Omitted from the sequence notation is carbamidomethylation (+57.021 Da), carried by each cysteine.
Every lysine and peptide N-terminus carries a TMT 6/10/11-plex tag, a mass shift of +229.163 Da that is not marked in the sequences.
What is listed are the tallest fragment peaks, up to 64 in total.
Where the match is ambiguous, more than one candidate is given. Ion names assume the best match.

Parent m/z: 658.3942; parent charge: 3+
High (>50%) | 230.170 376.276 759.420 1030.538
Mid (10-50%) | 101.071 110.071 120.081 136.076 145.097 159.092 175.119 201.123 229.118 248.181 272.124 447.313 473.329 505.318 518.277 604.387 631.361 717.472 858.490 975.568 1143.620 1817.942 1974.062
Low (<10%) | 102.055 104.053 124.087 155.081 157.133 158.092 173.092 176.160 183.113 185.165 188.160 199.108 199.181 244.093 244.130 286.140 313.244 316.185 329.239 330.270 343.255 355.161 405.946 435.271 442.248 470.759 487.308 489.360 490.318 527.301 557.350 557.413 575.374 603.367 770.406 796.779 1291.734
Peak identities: 376.276 (y(1)); 505.318 (y(2)); 604.387 (y(3)); 717.472 (y(4)); 518.277 (b(3)); 631.361 (b(4)); 759.420 (b(5)); 858.490 (b(6)); 1030.538 (b(8)); 1143.620 (b(9)); 487.308 (y(2)-H2O); 603.367 (a(4)); 201.123 (internal DL-CO); 229.118 (internal DL); 272.124 (internal VGD); 286.140 (internal GDL); 101.071 (Q immonium); 102.055 (E immonium); 230.170 (intact tag)
Rank 1: SSNIQVGDLIIVEK (confidence 0.99)
Modified residues: only the fixed ones; Formula: C82[13C]8H155N19[15N]2O27; Error: -0.1 ppm; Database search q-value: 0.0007; Protein match: Probable phospholipid-transporting ATPase IIA (ATP9A, O75110); Taxon: Homo sapiens; Neutral mass: 1972.161 Da

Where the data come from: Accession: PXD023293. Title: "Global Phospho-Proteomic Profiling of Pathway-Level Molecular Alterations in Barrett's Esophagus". The origin of the sample is Homo sapiens. Conditions of this sample: material: esophageal biopsy; multiplexed: Barrett's esophagus, paired adjacent normal and non-Barrett's control biopsies. Digestion of the proteins employed trypsin. The mass spectrometer was Q Exactive HF-X. Fragments with a clear isotope pattern were recalculated as singly charged ions.